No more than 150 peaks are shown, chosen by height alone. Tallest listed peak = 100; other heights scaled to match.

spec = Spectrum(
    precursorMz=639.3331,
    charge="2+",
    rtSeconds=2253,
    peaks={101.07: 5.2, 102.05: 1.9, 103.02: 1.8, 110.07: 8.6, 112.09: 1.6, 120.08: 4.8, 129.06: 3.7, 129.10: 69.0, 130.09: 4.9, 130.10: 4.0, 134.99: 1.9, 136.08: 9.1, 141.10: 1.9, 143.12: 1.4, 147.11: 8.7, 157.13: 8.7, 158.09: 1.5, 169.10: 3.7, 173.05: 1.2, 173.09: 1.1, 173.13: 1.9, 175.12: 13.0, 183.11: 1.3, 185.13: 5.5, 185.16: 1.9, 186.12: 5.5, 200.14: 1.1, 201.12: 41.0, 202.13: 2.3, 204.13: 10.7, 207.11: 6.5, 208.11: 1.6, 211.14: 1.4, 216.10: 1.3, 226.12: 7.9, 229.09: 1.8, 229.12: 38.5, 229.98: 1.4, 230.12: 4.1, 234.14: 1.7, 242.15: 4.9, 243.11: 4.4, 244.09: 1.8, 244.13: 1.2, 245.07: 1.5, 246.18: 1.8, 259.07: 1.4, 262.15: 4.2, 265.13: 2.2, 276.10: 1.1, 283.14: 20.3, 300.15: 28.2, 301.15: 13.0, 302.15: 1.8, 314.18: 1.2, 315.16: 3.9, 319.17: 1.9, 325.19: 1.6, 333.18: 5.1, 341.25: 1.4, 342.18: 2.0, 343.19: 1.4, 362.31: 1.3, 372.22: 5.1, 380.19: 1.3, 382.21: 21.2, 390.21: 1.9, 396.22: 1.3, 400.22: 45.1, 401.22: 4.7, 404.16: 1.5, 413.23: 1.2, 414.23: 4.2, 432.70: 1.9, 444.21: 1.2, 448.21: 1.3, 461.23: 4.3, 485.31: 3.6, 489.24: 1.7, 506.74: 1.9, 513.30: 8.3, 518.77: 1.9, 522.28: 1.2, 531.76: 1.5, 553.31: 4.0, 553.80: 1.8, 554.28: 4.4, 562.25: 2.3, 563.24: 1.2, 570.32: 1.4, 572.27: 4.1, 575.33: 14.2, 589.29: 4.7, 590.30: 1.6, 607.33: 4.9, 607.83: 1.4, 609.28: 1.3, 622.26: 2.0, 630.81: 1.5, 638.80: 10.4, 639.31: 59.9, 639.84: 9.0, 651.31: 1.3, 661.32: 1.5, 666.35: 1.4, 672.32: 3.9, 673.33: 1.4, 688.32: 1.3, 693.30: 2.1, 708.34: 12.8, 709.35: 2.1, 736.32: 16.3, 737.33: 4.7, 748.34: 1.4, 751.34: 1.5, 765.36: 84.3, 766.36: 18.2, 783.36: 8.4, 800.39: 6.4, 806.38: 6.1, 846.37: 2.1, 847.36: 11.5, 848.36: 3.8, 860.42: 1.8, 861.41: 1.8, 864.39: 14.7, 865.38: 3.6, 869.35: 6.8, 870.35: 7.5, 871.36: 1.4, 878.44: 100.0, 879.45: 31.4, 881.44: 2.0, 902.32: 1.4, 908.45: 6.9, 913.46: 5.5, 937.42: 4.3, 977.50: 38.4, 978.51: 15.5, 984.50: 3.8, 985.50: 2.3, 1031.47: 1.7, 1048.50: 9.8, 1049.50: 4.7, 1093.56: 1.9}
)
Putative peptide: GDKVIGGNFAGSR (confident)
Mods: none
Molecular formula: C54H88N18O18
Theoretical neutral mass: 1276.6524 Da
Precursor mass error: -0.6 ppm
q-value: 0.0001
Measured neutral mass: 1276.652 Da
Marked peaks:
101.07: internal AG-CO
112.09: imm R-NH3
120.08: imm F
129.06: internal AG
158.09: y1-NH3
173.05: b2
175.12: y1
216.10: internal AGS
244.13: internal DK
262.15: y2
283.14: b3-H2O
301.15: b3
302.15: b3 isotope
319.17: y3
341.25: internal KVI
342.18: internal IGGN
343.19: internal DKV
372.22: a4
382.21: b4-H2O
390.21: y4
400.22: b4
401.22: b4 isotope
485.31: a5
513.30: b5
553.31: y11++
570.32: b6
630.81: p-NH3++
651.31: y6
708.34: y7
748.34: y8-NH3
765.36: y8
766.36: y8 isotope
860.42: y9-H2O
861.41: y9-NH3
878.44: y9
879.45: y9 isotope
977.50: y10
978.51: y10 isotope

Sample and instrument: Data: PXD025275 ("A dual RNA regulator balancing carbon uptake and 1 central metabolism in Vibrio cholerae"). Species of origin: Vibrio cholerae O1 biovar El Tor str. N16961. Sample conditions: material: cell lysate immunoprecipitate; genotype: wild type with SPA-tagged vcdP over-expression plasmid; treatment: anti-FLAG pull-down; medium: LB; time: mid-log phase. Digestion enzyme: trypsin. MS2 spectra: HCD, acquired on Q Exactive Plus.